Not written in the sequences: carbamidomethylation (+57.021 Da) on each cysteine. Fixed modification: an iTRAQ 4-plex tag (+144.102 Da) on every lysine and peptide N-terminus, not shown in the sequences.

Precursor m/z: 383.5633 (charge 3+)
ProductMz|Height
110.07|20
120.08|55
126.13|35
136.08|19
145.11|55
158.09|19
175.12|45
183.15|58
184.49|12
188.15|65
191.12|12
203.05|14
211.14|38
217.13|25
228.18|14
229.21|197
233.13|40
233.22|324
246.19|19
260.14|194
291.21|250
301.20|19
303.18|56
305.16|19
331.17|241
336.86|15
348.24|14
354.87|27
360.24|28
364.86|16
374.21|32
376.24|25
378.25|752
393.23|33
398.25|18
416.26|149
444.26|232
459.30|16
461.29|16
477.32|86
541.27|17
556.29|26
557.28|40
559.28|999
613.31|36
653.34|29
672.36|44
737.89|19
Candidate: DALDLVSK (prob. 99%)
Modified residues: only the fixed ones; Molecular formula: C45[13C]6H89N11[15N]2O16; Bonds covered: 7 of 7; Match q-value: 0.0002; Measured neutral mass: 1147.668 Da; Residues the ladder does not order: none
Fragment ions: 145.11: cleaved tag | 260.14: b1 | 291.21: y1 | 303.18: a2 | 331.17: b2 | 360.24: y2-H2O | 378.25: y2 | 416.26: a3 | 444.26: b3 | 459.30: y3-H2O | 477.32: y3 | 541.27: b4-H2O | 559.28: b4 | 672.36: b5

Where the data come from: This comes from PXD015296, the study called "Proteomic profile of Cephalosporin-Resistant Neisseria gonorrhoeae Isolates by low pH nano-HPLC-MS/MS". Taxon: Neisseria gonorrhoeae. The study compares the whole-cell proteomes of three extended-spectrum cephalosporin-resistant Neisseria gonorrhoeae clinical isolates with the susceptible reference strain ATCC 49226 to explore resistance mechanisms. All four strains were labelled with iTRAQ 4plex, mixed, and fractionated by high-pH reversed-phase chromatography before low-pH nano-LC-MS/MS. Sample conditions: material: cells; medium: GC agar; time: 20 h growth; extract: whole-cell lysate, tryptic peptides; itraq channels: reference strain ATCC 49226 (114) and three cephalosporin-resistant clinical isolates (115, 116, 117). Enzymatic digestion was performed using trypsin. Tandem mass spectra were obtained on Q Exactive.